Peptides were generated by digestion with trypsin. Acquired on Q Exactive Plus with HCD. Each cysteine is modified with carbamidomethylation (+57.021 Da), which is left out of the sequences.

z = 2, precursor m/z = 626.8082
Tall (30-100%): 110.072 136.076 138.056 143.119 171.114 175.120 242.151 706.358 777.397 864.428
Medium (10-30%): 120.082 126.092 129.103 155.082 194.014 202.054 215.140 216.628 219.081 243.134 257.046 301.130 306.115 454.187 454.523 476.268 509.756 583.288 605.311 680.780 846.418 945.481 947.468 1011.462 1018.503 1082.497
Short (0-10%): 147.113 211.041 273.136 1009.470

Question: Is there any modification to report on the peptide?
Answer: The answer is yes: oxidation on M4.

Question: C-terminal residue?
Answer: R = arginine.

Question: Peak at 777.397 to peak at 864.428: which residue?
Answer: The gap is 87.031, which matches serine (S), residue mass 87.032.

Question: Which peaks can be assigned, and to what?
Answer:
m/z 175.120: y1
m/z 476.268: y4
m/z 605.311: y5
m/z 706.358: y6
m/z 777.397: y7
m/z 864.428: y8
m/z 1011.462: y9
m/z 1082.497: y10
m/z 171.114: b2
m/z 242.151: b3
m/z 846.418: y8-H2O
m/z 947.468: y9-CH4SO
m/z 1018.503: y10-CH4SO
m/z 143.119: a2
m/z 219.081: int. AM(ox)
m/z 306.115: int. AM(ox)S

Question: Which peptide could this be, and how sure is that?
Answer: AVAM(ox)SATEGLMR (confidence 99%)